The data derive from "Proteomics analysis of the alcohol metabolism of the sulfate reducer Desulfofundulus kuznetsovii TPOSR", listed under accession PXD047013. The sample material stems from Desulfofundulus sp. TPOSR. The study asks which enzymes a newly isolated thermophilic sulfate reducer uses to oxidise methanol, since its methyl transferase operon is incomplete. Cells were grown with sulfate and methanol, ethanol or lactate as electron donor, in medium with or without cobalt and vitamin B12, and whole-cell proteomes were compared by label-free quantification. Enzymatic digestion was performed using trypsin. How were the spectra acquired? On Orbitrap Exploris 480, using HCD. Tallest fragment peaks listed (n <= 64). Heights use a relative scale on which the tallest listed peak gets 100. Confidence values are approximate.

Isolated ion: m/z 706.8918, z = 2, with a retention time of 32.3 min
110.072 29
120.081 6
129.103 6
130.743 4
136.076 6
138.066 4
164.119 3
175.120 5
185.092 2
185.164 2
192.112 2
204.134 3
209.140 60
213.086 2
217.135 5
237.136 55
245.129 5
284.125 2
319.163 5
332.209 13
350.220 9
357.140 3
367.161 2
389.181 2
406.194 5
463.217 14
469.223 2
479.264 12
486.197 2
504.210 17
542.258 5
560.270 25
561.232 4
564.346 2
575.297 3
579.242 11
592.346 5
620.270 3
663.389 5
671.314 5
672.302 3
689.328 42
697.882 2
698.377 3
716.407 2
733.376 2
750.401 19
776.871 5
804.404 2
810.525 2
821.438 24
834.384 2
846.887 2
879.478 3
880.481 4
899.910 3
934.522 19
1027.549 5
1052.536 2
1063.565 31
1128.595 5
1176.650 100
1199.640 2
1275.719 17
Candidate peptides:
#1 HVIEIAPLAYMR (prob. 99%)
Molecular formula: C65H105N17O16S; Bond coverage: 8 of 11; Protein: PhoH-like protein (SAMN02745219_00054, A0A1M6A8M2); Residues: 213-224; Order taken from the database: P7-A9, Y10-M11
Labelled peaks:
110.072 29 imm H
120.081 6 unassigned
129.103 6 unassigned
130.743 4 unassigned
136.076 6 imm Y
138.066 4 unassigned
164.119 3 unassigned
175.120 5 y1+
185.092 2 unassigned
185.164 2 unassigned
192.112 2 unassigned
204.134 3 unassigned
209.140 60 a2+
213.086 2 unassigned
217.135 5 unassigned
237.136 55 b2+
245.129 5 unassigned
284.125 2 unassigned
319.163 5 unassigned
332.209 13 b3-H2O+
350.220 9 b3+
357.140 3 unassigned
367.161 2 unassigned
389.181 2 unassigned
406.194 5 unassigned
463.217 14 unassigned
469.223 2 y3+
479.264 12 b4+
486.197 2 unassigned
504.210 17 unassigned
542.258 5 unassigned
560.270 25 unassigned
561.232 4 unassigned
564.346 2 unassigned
575.297 3 unassigned
579.242 11 unassigned
592.346 5 b5+
620.270 3 unassigned
663.389 5 b6+
671.314 5 unassigned
672.302 3 unassigned
689.328 42 unassigned
697.882 2 p-H2O++
698.377 3 p-NH3++
716.407 2 unassigned
733.376 2 y6-NH3+
750.401 19 y6+
776.871 5 unassigned
804.404 2 y7-NH3+
810.525 2 unassigned
821.438 24 y7+
834.384 2 unassigned
846.887 2 unassigned
879.478 3 unassigned
880.481 4 unassigned
899.910 3 unassigned
934.522 19 y8+
1027.549 5 unassigned
1052.536 2 unassigned
1063.565 31 y9+
1128.595 5 unassigned
1176.650 100 y10+
1199.640 2 unassigned
1275.719 17 y11+